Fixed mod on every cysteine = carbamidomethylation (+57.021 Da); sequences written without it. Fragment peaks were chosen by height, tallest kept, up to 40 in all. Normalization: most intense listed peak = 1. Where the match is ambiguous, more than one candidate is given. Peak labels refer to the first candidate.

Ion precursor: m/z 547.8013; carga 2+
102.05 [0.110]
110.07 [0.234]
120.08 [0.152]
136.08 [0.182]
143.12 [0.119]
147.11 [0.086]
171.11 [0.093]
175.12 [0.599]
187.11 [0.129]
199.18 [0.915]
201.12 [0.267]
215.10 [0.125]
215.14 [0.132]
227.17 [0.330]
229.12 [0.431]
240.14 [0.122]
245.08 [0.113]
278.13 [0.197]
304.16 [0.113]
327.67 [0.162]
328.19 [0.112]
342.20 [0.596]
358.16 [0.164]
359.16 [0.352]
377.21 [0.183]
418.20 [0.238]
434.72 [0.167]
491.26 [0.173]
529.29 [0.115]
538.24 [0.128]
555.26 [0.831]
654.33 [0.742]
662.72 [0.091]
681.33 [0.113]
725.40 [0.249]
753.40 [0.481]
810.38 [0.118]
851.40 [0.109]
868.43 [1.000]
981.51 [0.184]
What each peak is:
| m/z | ion |
|---|---|
| 175.12 | y1 |
| 304.16 | y2 |
| 418.20 | y3 |
| 555.26 | y4 |
| 278.13 | y4^2 |
| 654.33 | y5 |
| 327.67 | y5^2 |
| 753.40 | y6 |
| 377.21 | y6^2 |
| 868.43 | y7 |
| 434.72 | y7^2 |
| 981.51 | y8 |
| 491.26 | y8^2 |
| 227.17 | b2 |
| 342.20 | b3 |
| 538.24 | y4-NH3 |
| 851.40 | y7-NH3 |
| 199.18 | a2 |
| 187.11 | int. DV-CO |
| 201.12 | int. LD-CO |
| 215.10 | int. DV |
| 229.12 | int. LD |
| 328.19 | int. LDV |
| 102.05 | imm(E) |
| 110.07 | imm(H) |
Best candidate: LLDVVHNER
Assignment confidence: secure, 99%
Modified residues: none | Molecular formula: C47H79N15O15 | Theoretical neutral mass: 1093.5880 Da | Mass error: +0.0 ppm | Intensity explained: 80% | Bond coverage: 8 of 8 | Stretches of unproven order: none

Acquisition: Conditions of this sample: run type: standard. Fragmentation by HCD. These are synthetic peptides, not a digest.